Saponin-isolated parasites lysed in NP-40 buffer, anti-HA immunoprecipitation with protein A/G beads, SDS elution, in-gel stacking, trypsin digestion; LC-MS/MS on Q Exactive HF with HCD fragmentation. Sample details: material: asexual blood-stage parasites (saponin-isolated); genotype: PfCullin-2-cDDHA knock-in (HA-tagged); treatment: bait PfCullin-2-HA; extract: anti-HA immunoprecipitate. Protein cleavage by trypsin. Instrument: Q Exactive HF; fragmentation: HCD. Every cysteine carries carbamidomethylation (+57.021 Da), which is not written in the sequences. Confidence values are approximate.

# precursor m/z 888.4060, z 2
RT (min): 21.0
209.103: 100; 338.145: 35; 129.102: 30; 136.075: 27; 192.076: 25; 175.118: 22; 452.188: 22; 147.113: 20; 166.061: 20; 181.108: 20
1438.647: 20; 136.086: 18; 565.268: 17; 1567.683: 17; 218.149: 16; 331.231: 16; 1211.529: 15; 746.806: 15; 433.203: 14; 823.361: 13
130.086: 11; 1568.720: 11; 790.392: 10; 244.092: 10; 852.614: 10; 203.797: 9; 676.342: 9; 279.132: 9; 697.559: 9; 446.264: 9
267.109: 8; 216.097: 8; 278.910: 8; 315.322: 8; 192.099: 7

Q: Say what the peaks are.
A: 209.103 [b2], 338.145 [b3], 129.102 [y1-H2O], 136.075 [immonium Y], 452.188 [b4], 147.113 [y1], 181.108 [a2], 1438.647 [y12], 565.268 [b5], 1567.683 [y13], 218.149 [y2], 331.231 [y3], 1211.529 [y10], 823.361 [b7], 130.086 [y1-NH3], 790.392 [y7], 244.092 [internal EN], 676.342 [y6], 446.264 [y4], 267.109 [internal HE], 216.097 [internal EN-CO]

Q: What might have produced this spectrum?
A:
- AHENLEEYNETDLAK	99%

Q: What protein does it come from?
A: Erythrocyte membrane protein 3 (PF3D7_0201900, O96124), residues 807 to 821.